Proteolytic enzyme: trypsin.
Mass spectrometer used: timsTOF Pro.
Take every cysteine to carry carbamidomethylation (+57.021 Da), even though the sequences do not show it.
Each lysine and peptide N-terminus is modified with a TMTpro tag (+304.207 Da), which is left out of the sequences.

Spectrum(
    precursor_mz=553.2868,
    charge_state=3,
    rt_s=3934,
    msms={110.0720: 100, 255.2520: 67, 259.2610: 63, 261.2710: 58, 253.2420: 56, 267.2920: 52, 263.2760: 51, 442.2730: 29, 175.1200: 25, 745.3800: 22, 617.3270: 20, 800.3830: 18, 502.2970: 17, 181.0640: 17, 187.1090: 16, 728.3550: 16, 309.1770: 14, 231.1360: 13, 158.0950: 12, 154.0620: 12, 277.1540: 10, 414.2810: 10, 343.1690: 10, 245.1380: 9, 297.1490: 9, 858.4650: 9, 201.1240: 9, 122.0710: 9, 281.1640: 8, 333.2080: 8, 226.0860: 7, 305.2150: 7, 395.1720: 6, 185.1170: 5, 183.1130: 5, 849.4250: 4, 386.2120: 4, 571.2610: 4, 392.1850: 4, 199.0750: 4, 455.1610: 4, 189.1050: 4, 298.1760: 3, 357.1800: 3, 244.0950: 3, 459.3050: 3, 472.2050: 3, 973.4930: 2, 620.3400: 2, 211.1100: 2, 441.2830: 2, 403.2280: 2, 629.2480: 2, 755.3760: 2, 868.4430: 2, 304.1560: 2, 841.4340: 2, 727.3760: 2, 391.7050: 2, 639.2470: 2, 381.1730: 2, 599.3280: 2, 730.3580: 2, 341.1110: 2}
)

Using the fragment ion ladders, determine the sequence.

Neutral mass 1656.839 Da (precursor m/z 553.2868, 3+).

y series read C-terminus first; origin at water plus a proton (19.018):
y1 175.1200: +156.1022 = R
y2 304.1560: +129.0360 = E
y3 403.2280: +99.0720 = V
y4 502.2970: +99.0690 = V
y5 617.3270: +115.0300 = D
y6 745.3800: +128.0530 = Q
y7 858.4650: +113.0850 = L/I
y8 973.4930: +115.0280 = D
End of the y ladder to MH+: 684.35 = a stretch that the mass alone does not identify

Here is the b series, read from the N-terminus and starting from a proton (1.007):
b1 442.2730: +441.2657 = H with the terminal +304.21
b? 800.3830: +358.1100 = a stretch that the mass alone does not identify

Between the cleavages of b 442.2730 and y 973.4930, by the precursor mass: 243.09 = possibly D + Q, or E + N, or G + W

Reading, N- to C-terminus: H[243.09]DLQDVVER (unresolved stretches are given as masses). Read L as L or I.

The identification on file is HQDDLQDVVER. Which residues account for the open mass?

243.09 Da is QD, whose residues add up to 243.086.
Whole peptide: calculated 1656.839 Da, measured 1656.839.

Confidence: firm, 99%
Peak assignments:
175.1200	y1
304.1560	y2
403.2280	y3
502.2970	y4
617.3270	y5
745.3800	y6
858.4650	y7
973.4930	y8
442.2730	b1
800.3830	b4
158.0950	y1-NH3
727.3760	y6-H2O
728.3550	y6-NH3
841.4340	y7-NH3
277.1540	b2-NH3²⁺
392.1850	b4-NH3²⁺
414.2810	a1
472.2050	internal-QDDL
110.0720	imm. H
305.2150	tag ion